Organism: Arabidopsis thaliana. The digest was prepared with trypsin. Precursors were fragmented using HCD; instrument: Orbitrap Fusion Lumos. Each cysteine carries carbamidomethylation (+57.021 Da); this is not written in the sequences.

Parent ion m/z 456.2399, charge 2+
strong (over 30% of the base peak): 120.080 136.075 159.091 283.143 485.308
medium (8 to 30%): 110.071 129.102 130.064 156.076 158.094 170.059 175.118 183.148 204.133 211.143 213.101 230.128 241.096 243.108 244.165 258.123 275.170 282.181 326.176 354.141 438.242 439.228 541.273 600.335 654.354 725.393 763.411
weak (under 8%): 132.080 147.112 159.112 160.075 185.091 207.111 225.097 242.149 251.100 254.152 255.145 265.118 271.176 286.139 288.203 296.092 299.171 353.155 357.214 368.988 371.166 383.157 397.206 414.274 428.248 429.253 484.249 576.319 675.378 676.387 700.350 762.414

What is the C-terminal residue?
Histidine, written H.

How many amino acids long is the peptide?
A total of 8 residues.

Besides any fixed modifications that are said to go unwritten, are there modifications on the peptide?
No, none to report.

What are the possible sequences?
WALGLQSH
Estimated probability: 99%

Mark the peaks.
imm(H) 110.071; y1 156.076; imm(W) 159.091; y2-H2O 225.097; a2 230.128; internal-ALG 242.149; y2 243.108; b2 258.123; internal-GLQ 299.171; y3-H2O 353.155; y3-NH3 354.141; y3 371.166; y4 484.249; y5 541.273; y6 654.354; y7 725.393